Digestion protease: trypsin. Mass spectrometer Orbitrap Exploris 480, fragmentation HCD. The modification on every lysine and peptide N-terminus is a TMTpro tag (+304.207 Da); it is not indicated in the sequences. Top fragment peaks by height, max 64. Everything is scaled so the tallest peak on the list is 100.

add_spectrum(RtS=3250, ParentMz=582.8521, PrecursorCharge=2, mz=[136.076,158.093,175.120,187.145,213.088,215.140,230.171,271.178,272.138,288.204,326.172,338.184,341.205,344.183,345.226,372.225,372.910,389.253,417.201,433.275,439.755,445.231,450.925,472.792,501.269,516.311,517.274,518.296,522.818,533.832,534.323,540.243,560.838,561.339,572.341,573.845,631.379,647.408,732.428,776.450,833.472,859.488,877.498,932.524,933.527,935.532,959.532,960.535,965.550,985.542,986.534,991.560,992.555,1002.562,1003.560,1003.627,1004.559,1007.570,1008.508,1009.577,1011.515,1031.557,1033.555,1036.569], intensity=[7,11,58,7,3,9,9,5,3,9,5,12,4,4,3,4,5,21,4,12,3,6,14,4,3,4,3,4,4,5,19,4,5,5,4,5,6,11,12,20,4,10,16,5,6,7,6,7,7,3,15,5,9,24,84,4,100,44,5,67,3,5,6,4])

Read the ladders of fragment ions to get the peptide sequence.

From precursor m/z 582.8521 and charge 2+, the neutral mass comes to 1163.690 Da.

The y-ion series, read from the C-terminus, with a start of 19.018 (water plus a proton):
y1 175.120: +156.102 = R
y2 288.204: +113.084 = L/I
y3 389.253: +101.049 = T
y4 518.296: +129.043 = E
y5 631.379: +113.083 = L/I
y6 732.428: +101.049 = T
Whole peptide (MH+) minus the last y ion: 432.27 = Q with the terminal +304.21

b ions, from the N-terminus, starting at a proton (1.007):
b1 433.275: +432.268 = Q with the terminal +304.21
b2 534.323: +101.048 = T
b3 647.408: +113.085 = L/I
b4 776.450: +129.042 = E
b5 877.498: +101.048 = T
Gap between the last b ion and the whole peptide (MH+, less water): 269.19 = perhaps L/I + R (order unknown)

Result: QTLETIR, 1163.683 Da (calculated). Telling L from I takes more than these masses.

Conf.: high, 99%
Ions assigned: y1 175.12 | y3 389.25 | b4 776.45 | b2 534.32 | b5 877.50 | b1 433.28 | y6 732.43 | b3 647.41 | y1-NH3 158.09 | b5-H2O 859.49 | y2 288.20 | y5 631.38 | int TLET 445.23 | y2-NH3 271.18 | int TLE-H2O 326.17 | p-H2O²⁺ 573.85 | int TLE 344.18 | y3-NH3 372.23 | b2-H2O 516.31 | y4 518.30 | y4-NH3 501.27